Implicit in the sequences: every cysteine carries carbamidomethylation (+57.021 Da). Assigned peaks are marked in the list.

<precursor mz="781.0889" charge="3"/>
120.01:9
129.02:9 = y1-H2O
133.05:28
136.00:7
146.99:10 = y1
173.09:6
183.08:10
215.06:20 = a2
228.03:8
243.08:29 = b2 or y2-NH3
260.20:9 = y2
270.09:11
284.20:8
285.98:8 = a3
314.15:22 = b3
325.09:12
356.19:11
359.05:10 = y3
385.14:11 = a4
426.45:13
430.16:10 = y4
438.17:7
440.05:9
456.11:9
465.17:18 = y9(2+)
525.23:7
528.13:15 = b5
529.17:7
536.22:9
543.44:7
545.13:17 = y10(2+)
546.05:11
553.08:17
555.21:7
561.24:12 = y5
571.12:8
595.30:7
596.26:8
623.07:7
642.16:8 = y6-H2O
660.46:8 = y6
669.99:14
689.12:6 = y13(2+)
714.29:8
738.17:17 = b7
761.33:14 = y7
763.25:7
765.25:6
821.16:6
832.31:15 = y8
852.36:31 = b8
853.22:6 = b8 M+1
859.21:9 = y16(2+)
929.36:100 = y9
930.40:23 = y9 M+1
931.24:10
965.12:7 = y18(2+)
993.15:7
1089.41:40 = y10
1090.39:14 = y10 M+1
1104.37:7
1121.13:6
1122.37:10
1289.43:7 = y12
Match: LEAVDPLNLSSICPATVMAVLK (99%)
Elemental formula: C103H177N25O32S2 | Theoretical neutral mass: 2340.2433 Da | Mass error: +0.7 ppm | Intensity explained: 61% | Cleavages seen: 18 of 21 | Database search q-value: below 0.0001 | From protein: Polycomb protein Sfmbt (Sfmbt, Q9VK33) | Protein's organism: Drosophila melanogaster | Measured neutral mass: 2340.245 Da | Order not fixed by the main ion series: L1-A3, S11-I12

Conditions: Organisms in this study: Drosophila melanogaster and Homo sapiens. Sample details: strain: S2. Protein cleavage by trypsin. These spectra were measured on Orbitrap Fusion. Fragments were measured at unit resolution, so match them within 0.5 m/z.